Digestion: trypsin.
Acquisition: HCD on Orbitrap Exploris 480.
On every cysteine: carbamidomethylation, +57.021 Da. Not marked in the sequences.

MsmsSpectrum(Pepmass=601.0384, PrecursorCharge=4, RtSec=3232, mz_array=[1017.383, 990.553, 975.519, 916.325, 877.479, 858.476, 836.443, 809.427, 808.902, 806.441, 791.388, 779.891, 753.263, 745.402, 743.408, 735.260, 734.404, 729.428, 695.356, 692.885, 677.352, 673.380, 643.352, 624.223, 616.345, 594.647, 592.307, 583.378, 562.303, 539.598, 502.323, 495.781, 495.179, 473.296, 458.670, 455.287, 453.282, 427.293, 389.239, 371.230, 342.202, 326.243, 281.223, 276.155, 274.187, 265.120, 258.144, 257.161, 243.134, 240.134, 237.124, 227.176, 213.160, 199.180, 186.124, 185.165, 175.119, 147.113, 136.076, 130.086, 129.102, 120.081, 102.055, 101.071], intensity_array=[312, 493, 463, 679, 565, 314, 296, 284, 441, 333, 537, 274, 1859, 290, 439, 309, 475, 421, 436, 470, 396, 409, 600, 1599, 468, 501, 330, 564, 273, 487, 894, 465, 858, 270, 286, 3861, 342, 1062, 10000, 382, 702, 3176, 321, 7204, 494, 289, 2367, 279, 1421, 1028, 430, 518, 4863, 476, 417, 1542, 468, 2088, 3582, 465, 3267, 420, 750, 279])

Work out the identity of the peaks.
{"imm. Y": 136.076, "y5": 753.263, "y4": 624.223, "b3-NH3": 240.134, "y3": 495.179, "imm. E": 102.055, "y6": 916.325, "b12²⁺": 643.352, "b14-H2O²⁺": 734.404, "b13²⁺": 692.885, "y1": 175.119, "b6": 616.345, "b14²⁺": 743.408, "b7": 729.428, "b3-H2O²⁺": 120.081, "int(IEK)": 371.230, "b5": 453.282, "b8": 858.476, "y7": 1017.383, "y5-H2O": 735.260, "y6²⁺": 458.670, "b3": 257.161, "a2": 101.071}

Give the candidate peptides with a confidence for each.
AGKPVYIEKPMAVTYEECCR [99%]